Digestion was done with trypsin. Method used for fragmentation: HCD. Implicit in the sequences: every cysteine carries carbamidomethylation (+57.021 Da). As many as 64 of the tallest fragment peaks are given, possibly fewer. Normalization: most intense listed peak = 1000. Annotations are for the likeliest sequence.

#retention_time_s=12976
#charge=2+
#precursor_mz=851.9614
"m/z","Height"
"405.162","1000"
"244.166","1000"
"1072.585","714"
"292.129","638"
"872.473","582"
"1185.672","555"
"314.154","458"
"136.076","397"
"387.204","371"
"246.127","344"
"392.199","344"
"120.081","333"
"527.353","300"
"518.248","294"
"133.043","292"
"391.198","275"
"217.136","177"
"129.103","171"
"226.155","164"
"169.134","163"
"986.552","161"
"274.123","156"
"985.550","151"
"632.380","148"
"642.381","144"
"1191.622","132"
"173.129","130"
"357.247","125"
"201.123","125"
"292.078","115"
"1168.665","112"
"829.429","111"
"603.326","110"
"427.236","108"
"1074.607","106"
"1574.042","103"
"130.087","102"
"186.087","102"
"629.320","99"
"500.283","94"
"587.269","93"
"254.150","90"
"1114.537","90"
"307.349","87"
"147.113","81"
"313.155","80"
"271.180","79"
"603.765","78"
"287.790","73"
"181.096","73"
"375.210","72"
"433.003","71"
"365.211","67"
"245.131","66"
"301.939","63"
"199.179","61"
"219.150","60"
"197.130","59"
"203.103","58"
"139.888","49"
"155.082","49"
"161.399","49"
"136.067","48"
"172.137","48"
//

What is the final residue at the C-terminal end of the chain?
Lysine, K.

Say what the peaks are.
  147.113 y1
  244.166 y2
  357.247 y3
  527.353 y5
  642.381 y6
  872.473 y8
  985.550 y9
  1072.585 y10
  1185.672 y11
  245.131 b2
  405.162 b3
  518.248 b4
  129.103 y1-H2O
  130.087 y1-NH3
  226.155 y2-H2O
  217.136 a2
  173.129 int(LS-CO)
  201.123 int(LS)
  246.127 int(CL-CO)
  274.123 int(CL)
  292.078 int(MC)
  387.204 int(CLL)
  133.043 imm C(cam)
  986.552 y9 13C

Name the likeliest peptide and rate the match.
LMCLLSITEN[Deamidated]GLIPK (99%)

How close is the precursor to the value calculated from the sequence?
The error is +2.2 ppm relative to the theoretical m/z of 851.9595.

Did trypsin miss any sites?
No site was missed.

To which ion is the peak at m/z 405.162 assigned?
Assignment for m/z 405.162: b3, i.e. the first 3 residues (LMC), charge 1+.